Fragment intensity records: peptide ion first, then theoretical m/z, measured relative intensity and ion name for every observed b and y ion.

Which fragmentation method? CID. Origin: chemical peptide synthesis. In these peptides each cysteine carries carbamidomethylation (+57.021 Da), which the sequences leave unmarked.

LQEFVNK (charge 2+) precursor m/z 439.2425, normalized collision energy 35
m/z 147.113 intensidad 3 <y1>
m/z 242.150 intensidad 34 <b2>
m/z 254.150 intensidad 1 <y4 2+>
m/z 261.156 intensidad 6 <y2>
m/z 318.671 intensidad 1 <y5 2+>
m/z 360.224 intensidad 4 <y3>
m/z 371.193 intensidad 7 <b3>
m/z 382.701 intensidad 7 <y6 2+>
m/z 507.293 intensidad 12 <y4>
m/z 518.261 intensidad 3 <b4>
m/z 617.329 intensidad 4 <b5>
m/z 636.335 intensidad 100 <y5>
m/z 731.372 intensidad 4 <b6>
m/z 764.394 intensidad 8 <y6>

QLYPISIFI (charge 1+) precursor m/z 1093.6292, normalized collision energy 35
m/z 405.213 intensidad 5 <b3>
m/z 479.286 intensidad 4 <y4>
m/z 502.266 intensidad 2 <b4>
m/z 615.350 intensidad 17 <b5>
m/z 689.423 intensidad 100 <y6>
m/z 702.382 intensidad 12 <b6>
m/z 815.466 intensidad 70 <b7>
m/z 852.487 intensidad 40 <y7>
m/z 962.535 intensidad 90 <b8>
m/z 965.571 intensidad 1 <y8>

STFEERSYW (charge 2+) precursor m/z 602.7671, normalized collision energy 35
m/z 189.087 intensidad 5 <b2>
m/z 205.097 intensidad 29 <y1>
m/z 306.150 intensidad 1 <y4 2+>
m/z 336.155 intensidad 1 <b3>
m/z 368.160 intensidad 10 <y2>
m/z 419.190 intensidad 1 <b7 2+>
m/z 435.193 intensidad 1 <y6 2+>
m/z 455.193 intensidad 3 <y3>
m/z 465.198 intensidad 6 <b4>
m/z 500.722 intensidad 7 <b8 2+>
m/z 508.727 intensidad 62 <y7 2+>
m/z 559.251 intensidad 3 <y8 2+>
m/z 594.241 intensidad 11 <b5>
m/z 611.294 intensidad 10 <y4>
m/z 740.336 intensidad 22 <y5>
m/z 750.342 intensidad 11 <b6>
m/z 837.374 intensidad 14 <b7>
m/z 869.379 intensidad 22 <y6>
m/z 1000.437 intensidad 100 <b8>
m/z 1016.447 intensidad 28 <y7>
m/z 1117.495 intensidad 1 <y8>

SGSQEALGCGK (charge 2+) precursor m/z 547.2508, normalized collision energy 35
m/z 204.134 intensidad 10 <y2>
m/z 232.093 intensidad 4 <b3>
m/z 303.157 intensidad 1 <y6 2+>
m/z 360.151 intensidad 6 <b4>
m/z 364.165 intensidad 15 <y3>
m/z 421.186 intensidad 100 <y4>
m/z 431.708 intensidad 10 <y8 2+>
m/z 475.224 intensidad 20 <y9 2+>
m/z 489.194 intensidad 19 <b5>
m/z 503.735 intensidad 3 <y10 2+>
m/z 534.270 intensidad 43 <y5>
m/z 560.231 intensidad 9 <b6>
m/z 605.308 intensidad 56 <y6>
m/z 673.315 intensidad 34 <b7>
m/z 730.337 intensidad 6 <b8>
m/z 734.350 intensidad 49 <y7>
m/z 862.409 intensidad 8 <y8>
m/z 890.367 intensidad 13 <b9>
m/z 947.389 intensidad 2 <b10>
m/z 949.441 intensidad 3 <y9>
m/z 1006.462 intensidad 1 <y10>

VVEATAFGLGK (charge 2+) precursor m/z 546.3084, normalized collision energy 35
m/z 199.144 intensidad 22 <b2>
m/z 204.134 intensidad 6 <y2>
m/z 296.676 intensidad 1 <y6 2+>
m/z 317.218 intensidad 2 <y3>
m/z 328.187 intensidad 8 <b3>
m/z 347.200 intensidad 1 <y7 2+>
m/z 374.240 intensidad 12 <y4>
m/z 382.719 intensidad 1 <y8 2+>
m/z 399.224 intensidad 9 <b4>
m/z 447.240 intensidad 7 <y9 2+>
m/z 496.774 intensidad 4 <y10 2+>
m/z 500.271 intensidad 8 <b5>
m/z 521.308 intensidad 18 <y5>
m/z 571.309 intensidad 9 <b6>
m/z 592.345 intensidad 17 <y6>
m/z 693.393 intensidad 24 <y7>
m/z 718.377 intensidad 5 <b7>
m/z 764.430 intensidad 27 <y8>
m/z 775.398 intensidad 2 <b8>
m/z 888.483 intensidad 11 <b9>
m/z 893.473 intensidad 100 <y9>
m/z 945.504 intensidad 2 <b10>
m/z 992.541 intensidad 2 <y10>

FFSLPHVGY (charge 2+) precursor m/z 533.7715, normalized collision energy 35
m/z 182.081 intensidad 1 <y1>
m/z 238.119 intensidad 1 <y4 2+>
m/z 239.103 intensidad 1 <y2>
m/z 286.645 intensidad 1 <y5 2+>
m/z 295.144 intensidad 35 <b2>
m/z 338.171 intensidad 1 <y3>
m/z 365.190 intensidad 1 <b6 2+>
m/z 382.176 intensidad 8 <b3>
m/z 386.703 intensidad 1 <y7 2+>
m/z 414.724 intensidad 1 <b7 2+>
m/z 443.235 intensidad 1 <b8 2+>
m/z 460.237 intensidad 2 <y8 2+>
m/z 475.230 intensidad 2 <y4>
m/z 495.260 intensidad 4 <b4>
m/z 572.283 intensidad 34 <y5>
m/z 592.313 intensidad 1 <b5>
m/z 685.367 intensidad 8 <y6>
m/z 729.372 intensidad 1 <b6>
m/z 772.399 intensidad 100 <y7>
m/z 828.440 intensidad 2 <b7>
m/z 885.462 intensidad 1 <b8>
m/z 919.467 intensidad 3 <y8>

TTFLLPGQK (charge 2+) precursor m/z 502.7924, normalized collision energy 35
m/z 147.113 intensidad 1 <y1>
m/z 203.103 intensidad 28 <b2>
m/z 215.126 intensidad 1 <y4 2+>
m/z 271.668 intensidad 1 <y5 2+>
m/z 275.171 intensidad 1 <y2>
m/z 328.211 intensidad 1 <y6 2+>
m/z 332.193 intensidad 23 <y3>
m/z 350.171 intensidad 10 <b3>
m/z 401.745 intensidad 47 <y7 2+>
m/z 429.246 intensidad 60 <y4>
m/z 452.269 intensidad 3 <y8 2+>
m/z 463.255 intensidad 21 <b4>
m/z 542.330 intensidad 39 <y5>
m/z 576.339 intensidad 31 <b5>
m/z 655.414 intensidad 35 <y6>
m/z 673.392 intensidad 1 <b6>
m/z 730.413 intensidad 1 <b7>
m/z 802.482 intensidad 100 <y7>
m/z 858.472 intensidad 3 <b8>
m/z 903.530 intensidad 1 <y8>

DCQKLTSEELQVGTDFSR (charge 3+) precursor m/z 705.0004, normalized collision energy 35
m/z 262.151 intensidad 2 <y2>
m/z 276.065 intensidad 2 <b2>
m/z 341.661 intensidad 4 <y6 2+>
m/z 391.196 intensidad 3 <y7 2+>
m/z 404.123 intensidad 6 <b3>
m/z 409.219 intensidad 5 <y3>
m/z 417.195 intensidad 3 <b7 2+>
m/z 455.225 intensidad 2 <y8 2+>
m/z 524.246 intensidad 12 <y4>
m/z 532.218 intensidad 9 <b4>
m/z 546.237 intensidad 12 <b9 2+>
m/z 576.288 intensidad 6 <y10 2+>
m/z 602.779 intensidad 9 <b10 2+>
m/z 625.294 intensidad 16 <y5>
m/z 640.810 intensidad 10 <y11 2+>
m/z 645.302 intensidad 17 <b5>
m/z 666.809 intensidad 46 <b11 2+>
m/z 682.315 intensidad 100 <y6>
m/z 684.326 intensidad 52 <y12 2+>
m/z 716.343 intensidad 37 <b12 2+>
m/z 734.849 intensidad 5 <y13 2+>
m/z 744.854 intensidad 23 <b13 2+>
m/z 746.350 intensidad 13 <b6>
m/z 781.384 intensidad 25 <y7>
m/z 791.391 intensidad 10 <y14 2+>
m/z 795.377 intensidad 5 <b14 2+>
m/z 852.891 intensidad 11 <b15 2+>
m/z 855.439 intensidad 7 <y15 2+>
m/z 909.442 intensidad 7 <y8>
m/z 919.468 intensidad 15 <y16 2+>
m/z 926.425 intensidad 10 <b16 2+>
m/z 962.425 intensidad 5 <b8>
m/z 999.483 intensidad 5 <y17 2+>
m/z 1022.527 intensidad 7 <y9>
m/z 1091.467 intensidad 7 <b9>
m/z 1151.569 intensidad 2 <y10>
m/z 1204.551 intensidad 2 <b10>
m/z 1280.612 intensidad 3 <y11>

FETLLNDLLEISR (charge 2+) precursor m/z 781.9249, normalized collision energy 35
m/z 262.151 intensidad 15 <y2>
m/z 277.118 intensidad 8 <b2>
m/z 375.235 intensidad 20 <y3>
m/z 378.166 intensidad 9 <b3>
m/z 423.240 intensidad 1 <y7 2+>
m/z 480.261 intensidad 1 <y8 2+>
m/z 491.250 intensidad 6 <b4>
m/z 504.278 intensidad 50 <y4>
m/z 536.803 intensidad 2 <y9 2+>
m/z 593.346 intensidad 2 <y10 2+>
m/z 604.334 intensidad 16 <b5>
m/z 617.362 intensidad 37 <y5>
m/z 643.869 intensidad 21 <y11 2+>
m/z 708.391 intensidad 2 <y12 2+>
m/z 718.377 intensidad 6 <b6>
m/z 730.446 intensidad 18 <y6>
m/z 833.404 intensidad 8 <b7>
m/z 845.473 intensidad 29 <y7>
m/z 946.488 intensidad 9 <b8>
m/z 959.516 intensidad 100 <y8>
m/z 1059.572 intensidad 17 <b9>
m/z 1072.600 intensidad 66 <y9>
m/z 1185.684 intensidad 15 <y10>
m/z 1188.615 intensidad 13 <b10>
m/z 1286.731 intensidad 23 <y11>
m/z 1301.699 intensidad 16 <b11>
m/z 1388.731 intensidad 6 <b12>
m/z 1415.774 intensidad 1 <y12>

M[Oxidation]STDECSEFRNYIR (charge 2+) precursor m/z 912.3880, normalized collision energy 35
m/z 288.203 intensidad 1 <y2>
m/z 336.122 intensidad 1 <b3>
m/z 451.149 intensidad 2 <b4>
m/z 451.266 intensidad 2 <y3>
m/z 499.264 intensidad 1 <y7 2+>
m/z 542.780 intensidad 1 <y8 2+>
m/z 565.309 intensidad 4 <y4>
m/z 580.192 intensidad 1 <b5>
m/z 622.796 intensidad 13 <y9 2+>
m/z 630.237 intensidad 1 <b10 2+>
m/z 687.258 intensidad 100 <b11 2+>
m/z 687.317 intensidad 100 <y10 2+>
m/z 721.410 intensidad 2 <y5>
m/z 740.223 intensidad 1 <b6>
m/z 744.830 intensidad 3 <y11 2+>
m/z 768.790 intensidad 1 <b12 2+>
m/z 795.354 intensidad 4 <y12 2+>
m/z 825.332 intensidad 2 <b13 2+>
m/z 827.255 intensidad 1 <b7>
m/z 838.870 intensidad 5 <y13 2+>
m/z 868.479 intensidad 20 <y6>
m/z 956.297 intensidad 1 <b8>
m/z 997.521 intensidad 1 <y7>
m/z 1084.553 intensidad 1 <y8>
m/z 1103.366 intensidad 1 <b9>
m/z 1244.584 intensidad 1 <y9>
m/z 1259.467 intensidad 2 <b10>
m/z 1373.510 intensidad 1 <b11>
m/z 1373.627 intensidad 1 <y10>
m/z 1488.654 intensidad 1 <y11>
m/z 1536.573 intensidad 1 <b12>
m/z 1589.701 intensidad 1 <y12>
m/z 1649.657 intensidad 6 <b13>

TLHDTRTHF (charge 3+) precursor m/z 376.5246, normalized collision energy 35
m/z 152.076 intensidad 1 <y2 2+>
m/z 166.086 intensidad 4 <y1>
m/z 215.139 intensidad 6 <b2>
m/z 280.651 intensidad 1 <y4 2+>
m/z 303.145 intensidad 1 <y2>
m/z 331.174 intensidad 100 <y5 2+>
m/z 352.198 intensidad 2 <b3>
m/z 362.690 intensidad 1 <b6 2+>
m/z 388.688 intensidad 3 <y6 2+>
m/z 404.193 intensidad 1 <y3>
m/z 413.214 intensidad 1 <b7 2+>
m/z 457.217 intensidad 54 <y7 2+>
m/z 467.225 intensidad 41 <b4>
m/z 481.744 intensidad 7 <b8 2+>
m/z 513.759 intensidad 3 <y8 2+>
m/z 560.294 intensidad 1 <y4>
m/z 568.273 intensidad 1 <b5>
m/z 661.342 intensidad 1 <y5>
m/z 724.374 intensidad 1 <b6>
m/z 776.369 intensidad 1 <y6>

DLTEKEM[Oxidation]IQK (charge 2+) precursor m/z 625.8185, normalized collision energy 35
m/z 229.118 intensidad 10 <b2>
m/z 275.171 intensidad 7 <y2>
m/z 294.155 intensidad 2 <b5 2+>
m/z 330.166 intensidad 9 <b3>
m/z 388.255 intensidad 9 <y3>
m/z 396.718 intensidad 6 <y6 2+>
m/z 432.194 intensidad 1 <b7 2+>
m/z 459.209 intensidad 5 <b4>
m/z 461.239 intensidad 4 <y7 2+>
m/z 488.736 intensidad 3 <b8 2+>
m/z 511.763 intensidad 100 <y8 2+>
m/z 535.291 intensidad 21 <y4>
m/z 552.766 intensidad 1 <b9 2+>
m/z 568.305 intensidad 92 <y9 2+>
m/z 587.304 intensidad 4 <b5>
m/z 664.333 intensidad 39 <y5>
m/z 716.346 intensidad 14 <b6>
m/z 792.428 intensidad 45 <y6>
m/z 863.382 intensidad 11 <b7>
m/z 921.471 intensidad 30 <y7>
m/z 976.466 intensidad 17 <b8>
m/z 1022.519 intensidad 24 <y8>
m/z 1104.524 intensidad 20 <b9>